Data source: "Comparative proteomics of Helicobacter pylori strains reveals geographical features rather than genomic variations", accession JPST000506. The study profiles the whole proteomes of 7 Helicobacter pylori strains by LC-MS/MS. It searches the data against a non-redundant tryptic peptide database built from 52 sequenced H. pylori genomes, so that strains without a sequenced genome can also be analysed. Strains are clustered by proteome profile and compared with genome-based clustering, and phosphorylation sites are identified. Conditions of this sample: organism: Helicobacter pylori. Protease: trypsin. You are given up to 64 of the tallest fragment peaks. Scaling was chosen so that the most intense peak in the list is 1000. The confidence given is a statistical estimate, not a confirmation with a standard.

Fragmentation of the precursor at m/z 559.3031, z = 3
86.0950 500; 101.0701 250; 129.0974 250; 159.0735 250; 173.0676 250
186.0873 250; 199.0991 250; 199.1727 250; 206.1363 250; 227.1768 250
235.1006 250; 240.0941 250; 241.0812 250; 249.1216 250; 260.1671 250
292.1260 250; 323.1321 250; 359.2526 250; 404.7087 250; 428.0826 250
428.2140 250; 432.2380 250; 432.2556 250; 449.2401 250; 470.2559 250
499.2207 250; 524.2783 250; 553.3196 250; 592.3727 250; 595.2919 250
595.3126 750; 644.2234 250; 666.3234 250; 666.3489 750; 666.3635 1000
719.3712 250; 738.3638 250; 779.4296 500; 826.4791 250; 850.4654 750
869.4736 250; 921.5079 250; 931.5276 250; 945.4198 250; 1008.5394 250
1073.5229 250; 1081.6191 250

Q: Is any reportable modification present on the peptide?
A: No, none.

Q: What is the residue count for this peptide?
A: It contains 16 residues.

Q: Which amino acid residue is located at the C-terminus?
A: Lysine, symbol K.

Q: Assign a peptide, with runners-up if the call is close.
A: {"IINEPTSAALAYGLDK": "99%"}

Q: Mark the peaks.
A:
m/z 86.0950: imm. L/I
m/z 227.1768: b2
m/z 428.2140: internal PTSAA
m/z 432.2380: y4
m/z 470.2559: b4
m/z 595.3126: y5
m/z 666.3489: y6
m/z 738.3638: b7-NH3
m/z 779.4296: y7
m/z 850.4654: y8
m/z 921.5079: y9
m/z 1008.5394: y10

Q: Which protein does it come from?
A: Chaperone protein DnaK (dnaK, P55994, Helicobacter pylori), residues 167 to 182.